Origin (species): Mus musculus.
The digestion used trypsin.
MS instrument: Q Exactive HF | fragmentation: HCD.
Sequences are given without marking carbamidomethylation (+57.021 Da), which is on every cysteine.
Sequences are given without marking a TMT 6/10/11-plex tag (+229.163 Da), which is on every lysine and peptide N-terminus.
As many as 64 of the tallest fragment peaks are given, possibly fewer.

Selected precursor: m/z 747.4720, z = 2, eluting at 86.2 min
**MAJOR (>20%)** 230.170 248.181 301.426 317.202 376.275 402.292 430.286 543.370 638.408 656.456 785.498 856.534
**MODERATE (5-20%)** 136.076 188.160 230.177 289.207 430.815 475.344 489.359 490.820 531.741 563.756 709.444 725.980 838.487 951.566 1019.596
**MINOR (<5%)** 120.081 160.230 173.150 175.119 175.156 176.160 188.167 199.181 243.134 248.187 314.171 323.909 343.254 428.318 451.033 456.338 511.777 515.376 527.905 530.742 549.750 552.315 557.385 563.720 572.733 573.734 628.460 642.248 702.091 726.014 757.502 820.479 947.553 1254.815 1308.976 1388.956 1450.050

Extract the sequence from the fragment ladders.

For the precursor at m/z 747.4720 in charge state 2+, the neutral mass is 1492.929 Da.

y ladder, read from the C-terminal end, beginning with water plus a proton (19.018):
y1 376.275: +357.257 = K(+229.16)
y2 475.344: +99.069 = V
y3 638.408: +163.064 = Y
y4 709.444: +71.036 = A
y5 838.487: +129.043 = E
y6 951.566: +113.079 = L/I
What remains between the final y ion and the whole peptide (MH+)? 542.37 = a gap, not read here

b ladder, read from the N-terminal end, beginning with a proton (1.007):
b1 317.202: +316.195 = S with the terminal +229.16
b2 430.286: +113.084 = L/I
b3 543.370: +113.084 = L/I
b4 656.456: +113.086 = L/I
b5 785.498: +129.042 = E
b6 856.534: +71.036 = A
b7 1019.596: +163.062 = Y
Delta mass, final b ion to full peptide (MH+ minus water): 456.33 = a mass that would fit K(+229.16) + V

With a calculated mass of 1492.927 Da, SLLLEAYVK is the matched peptide. The masses do not tell L from I, so that choice is not read from the ladders.

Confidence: 0.99
Peak assignments:
* 136.076 = imm. Y
* 230.170 = whole tag
* 243.134 = internal LE
* 289.207 = a1
* 314.171 = internal LEA
* 317.202 = b1
* 376.275 = y1
* 402.292 = a2
* 430.286 = b2
* 475.344 = y2
* 515.376 = a3
* 543.370 = b3
* 628.460 = a4
* 638.408 = y3
* 656.456 = b4
* 709.444 = y4
* 757.502 = a5
* 785.498 = b5
* 820.479 = y5-H2O
* 838.487 = y5
* 856.534 = b6
* 951.566 = y6
* 1019.596 = b7